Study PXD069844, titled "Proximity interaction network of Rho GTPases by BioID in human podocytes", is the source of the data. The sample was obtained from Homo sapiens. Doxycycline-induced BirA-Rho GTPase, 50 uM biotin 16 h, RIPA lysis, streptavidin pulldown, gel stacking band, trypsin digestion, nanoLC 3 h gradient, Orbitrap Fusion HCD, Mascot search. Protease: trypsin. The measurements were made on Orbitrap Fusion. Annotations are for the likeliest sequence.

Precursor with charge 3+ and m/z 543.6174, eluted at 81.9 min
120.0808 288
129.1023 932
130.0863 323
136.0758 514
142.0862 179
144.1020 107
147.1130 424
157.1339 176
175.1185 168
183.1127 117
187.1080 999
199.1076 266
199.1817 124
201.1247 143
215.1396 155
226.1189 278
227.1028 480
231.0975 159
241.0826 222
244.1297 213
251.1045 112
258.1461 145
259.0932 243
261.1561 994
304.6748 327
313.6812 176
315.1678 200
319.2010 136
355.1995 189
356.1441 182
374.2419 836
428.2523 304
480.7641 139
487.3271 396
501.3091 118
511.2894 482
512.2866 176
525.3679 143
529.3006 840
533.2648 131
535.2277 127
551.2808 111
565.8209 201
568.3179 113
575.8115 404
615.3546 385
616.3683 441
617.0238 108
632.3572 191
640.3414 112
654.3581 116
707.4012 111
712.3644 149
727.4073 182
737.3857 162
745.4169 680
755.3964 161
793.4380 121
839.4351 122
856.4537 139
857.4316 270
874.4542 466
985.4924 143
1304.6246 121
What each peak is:
147.1130	y1 +K
261.1561	y2 +N
374.2419	y3 +L
487.3271	y4 +I
616.3683	y5 +E
745.4169	y6 +E
874.4542	y7 +E
315.1678	b3 +GAK(+58.01)
428.2523	b4 +L
529.3006	b5 +T
313.6812	b6++ +P
755.3964	b7 +E
129.1023	y1-H2O
130.0863	y1-NH3
244.1297	y2-NH3
727.4073	y6-H2O
856.4537	y7-H2O
857.4316	y7-NH3
985.4924	y8-H2O
511.2894	b5-H2O
304.6748	b6-H2O++
737.3857	b7-H2O
501.3091	a5
199.1076	TP internal
215.1396	LT internal
227.1028	PE internal
231.0975	EE-CO internal
241.0826	EE-H2O internal
258.1461	AK(+58.01) internal
259.0932	EE internal
356.1441	PEE internal
Hits:
* GAK(+58.01)LTPEEEEILNK, probability 0.70
Observed mass: 1627.830 Da